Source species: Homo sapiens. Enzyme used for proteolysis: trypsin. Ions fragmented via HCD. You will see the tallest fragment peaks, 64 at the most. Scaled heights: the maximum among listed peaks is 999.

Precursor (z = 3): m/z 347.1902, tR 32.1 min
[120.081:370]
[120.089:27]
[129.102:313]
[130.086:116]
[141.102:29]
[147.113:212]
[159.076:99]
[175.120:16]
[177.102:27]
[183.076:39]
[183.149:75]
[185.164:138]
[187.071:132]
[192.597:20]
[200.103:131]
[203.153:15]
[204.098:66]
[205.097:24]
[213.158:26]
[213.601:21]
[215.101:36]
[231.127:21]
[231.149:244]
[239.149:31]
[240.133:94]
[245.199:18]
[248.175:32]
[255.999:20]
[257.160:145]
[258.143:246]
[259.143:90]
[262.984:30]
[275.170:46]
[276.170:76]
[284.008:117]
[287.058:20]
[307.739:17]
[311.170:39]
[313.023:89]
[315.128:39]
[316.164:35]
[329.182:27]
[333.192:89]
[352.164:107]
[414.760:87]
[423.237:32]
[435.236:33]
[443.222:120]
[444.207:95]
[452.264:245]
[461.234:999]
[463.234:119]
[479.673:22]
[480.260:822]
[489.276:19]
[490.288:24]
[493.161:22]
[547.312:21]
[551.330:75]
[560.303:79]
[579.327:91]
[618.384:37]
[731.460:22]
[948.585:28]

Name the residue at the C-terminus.
The residue is lysine (K).

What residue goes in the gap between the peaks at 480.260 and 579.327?
The observed gap, 99.067, agrees with the residue mass of valine (V), 99.068.

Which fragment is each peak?
120.081: F immonium
129.102: y1-18
130.086: y1-17
147.113: y1
159.076: internal DA-28
177.102: internal FG-28
187.071: internal DA
200.103: internal AQ
205.097: internal FG
215.101: internal VD
248.175: a2
257.160: y2-18
258.143: y2-17
259.143: b2-17
275.170: y2
276.170: b2
315.128: internal DAQ
316.164: b3-17
329.182: y3-17
333.192: b3
352.164: internal FGF
443.222: y4-18
444.207: y4-17
452.264: a4
461.234: y4
463.234: b4-17
480.260: b4
551.330: a5
560.303: y5
579.327: b5

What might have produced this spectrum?
- KFGFVDAQK	secure, 99%

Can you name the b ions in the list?
b2, b3, b4 and b5.